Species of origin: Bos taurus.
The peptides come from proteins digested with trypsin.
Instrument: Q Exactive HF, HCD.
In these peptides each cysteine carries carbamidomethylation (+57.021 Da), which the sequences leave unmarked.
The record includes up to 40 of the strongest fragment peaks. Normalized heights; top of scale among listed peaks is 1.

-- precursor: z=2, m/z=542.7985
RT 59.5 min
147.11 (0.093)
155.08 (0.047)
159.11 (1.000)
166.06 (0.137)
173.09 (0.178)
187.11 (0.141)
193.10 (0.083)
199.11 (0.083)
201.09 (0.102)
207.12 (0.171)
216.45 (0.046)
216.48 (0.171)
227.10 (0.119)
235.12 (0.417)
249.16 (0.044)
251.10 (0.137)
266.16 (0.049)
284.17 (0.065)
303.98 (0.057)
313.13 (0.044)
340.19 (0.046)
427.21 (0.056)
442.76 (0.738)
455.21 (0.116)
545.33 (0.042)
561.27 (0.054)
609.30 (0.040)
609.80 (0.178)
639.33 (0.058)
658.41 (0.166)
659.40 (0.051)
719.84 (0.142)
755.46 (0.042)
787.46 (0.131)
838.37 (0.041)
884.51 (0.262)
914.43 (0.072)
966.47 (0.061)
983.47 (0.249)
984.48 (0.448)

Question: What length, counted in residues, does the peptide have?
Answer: Peptide length = 10 residues.

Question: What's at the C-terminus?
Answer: K, lysine.

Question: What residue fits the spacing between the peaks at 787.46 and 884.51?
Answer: The separation is 97.05, consistent with proline (P) at residue mass 97.05.

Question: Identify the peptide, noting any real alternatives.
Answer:
1. AEPELDLAVK (confidence 99%)

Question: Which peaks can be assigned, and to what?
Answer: 442.76 is y(8)^2; 884.51 is y(8); 173.09 is a(2); 658.41 is y(6); 787.46 is y(7); 455.21 is internal PELD; 201.09 is b(2); 147.11 is y(1); 639.33 is internal PELDLA; 340.19 is internal PEL; 545.33 is y(5)

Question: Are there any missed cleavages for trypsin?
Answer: Zero.

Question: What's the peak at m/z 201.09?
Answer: m/z 201.09 = b(2); the first 2 residues (AE), charge 1+.